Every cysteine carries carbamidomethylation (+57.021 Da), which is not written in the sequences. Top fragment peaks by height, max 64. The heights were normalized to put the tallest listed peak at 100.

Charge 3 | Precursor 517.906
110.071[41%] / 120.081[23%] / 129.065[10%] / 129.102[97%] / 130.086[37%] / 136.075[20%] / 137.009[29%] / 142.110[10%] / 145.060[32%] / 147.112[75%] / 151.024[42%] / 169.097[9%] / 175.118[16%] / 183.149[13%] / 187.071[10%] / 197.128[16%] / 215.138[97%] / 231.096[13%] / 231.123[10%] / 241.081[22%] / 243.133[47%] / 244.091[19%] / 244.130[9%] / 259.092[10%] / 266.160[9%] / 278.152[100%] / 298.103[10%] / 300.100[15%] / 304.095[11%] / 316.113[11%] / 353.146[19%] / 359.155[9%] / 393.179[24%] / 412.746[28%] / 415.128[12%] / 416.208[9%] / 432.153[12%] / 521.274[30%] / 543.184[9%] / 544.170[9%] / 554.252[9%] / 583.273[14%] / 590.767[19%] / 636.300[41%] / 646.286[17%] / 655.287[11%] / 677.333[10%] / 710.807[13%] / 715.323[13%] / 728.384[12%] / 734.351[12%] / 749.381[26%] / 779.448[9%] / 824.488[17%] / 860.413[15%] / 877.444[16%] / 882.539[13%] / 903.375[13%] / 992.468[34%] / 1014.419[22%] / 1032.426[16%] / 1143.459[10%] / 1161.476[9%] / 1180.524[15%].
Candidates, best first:
#1 IEEGMDQIN(+0.98)KDMK, 0.99
Modifications: deamidation on N9; Monoisotopic mass: 1550.6956 Da; Share of listed intensity explained: 60%; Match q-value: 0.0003; Residues the ladder does not order: I1-E2, G4-M5
Labelled peaks:
110.071[41%] = unknown / 120.081[23%] = unknown / 129.065[10%] = unknown / 129.102[97%] = y1-H2O / 130.086[37%] = y1-NH3 / 136.075[20%] = unknown / 137.009[29%] = unknown / 142.110[10%] = unknown / 145.060[32%] = unknown / 147.112[75%] = y1 / 151.024[42%] = unknown / 169.097[9%] = unknown / 175.118[16%] = unknown / 183.149[13%] = unknown / 187.071[10%] = int(EG) / 197.128[16%] = unknown / 215.138[97%] = a2 / 231.096[13%] = int(EE-CO) / 231.123[10%] = unknown / 241.081[22%] = int(EE-H2O) / 243.133[47%] = b2 / 244.091[19%] = int(DQ) / 244.130[9%] = int(N(+0.98)K) / 259.092[10%] = int(EE) / 266.160[9%] = unknown / 278.152[100%] = y2 / 298.103[10%] = int(EEG-H2O) / 300.100[15%] = unknown / 304.095[11%] = int(GMD) / 316.113[11%] = int(EEG) / 353.146[19%] = unknown / 359.155[9%] = int(N(+0.98)KD) / 393.179[24%] = y3 / 412.746[28%] = unknown / 415.128[12%] = unknown / 416.208[9%] = unknown / 432.153[12%] = int(GMDQ) / 521.274[30%] = y4 / 543.184[9%] = unknown / 544.170[9%] = unknown / 554.252[9%] = unknown / 583.273[14%] = unknown / 590.767[19%] = y10²⁺ / 636.300[41%] = y5 / 646.286[17%] = y11-H2O²⁺ / 655.287[11%] = y11²⁺ / 677.333[10%] = unknown / 710.807[13%] = y12-H2O²⁺ / 715.323[13%] = unknown / 728.384[12%] = unknown / 734.351[12%] = unknown / 749.381[26%] = y6 / 779.448[9%] = unknown / 824.488[17%] = unknown / 860.413[15%] = y7-NH3 / 877.444[16%] = y7 / 882.539[13%] = unknown / 903.375[13%] = unknown / 992.468[34%] = y8 / 1014.419[22%] = unknown / 1032.426[16%] = unknown / 1143.459[10%] = unknown / 1161.476[9%] = unknown / 1180.524[15%] = y10.

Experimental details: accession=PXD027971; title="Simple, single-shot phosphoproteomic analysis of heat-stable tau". The study's record names Macaca mulatta and Rattus norvegicus. Recorded for this sample: material: dorsolateral prefrontal cortex; time: 15.5 years of age; age group: young; extract: heat-stable fraction, total lysate (unenriched). Proteins were digested with trypsin. Tandem mass spectra were obtained on Q Exactive.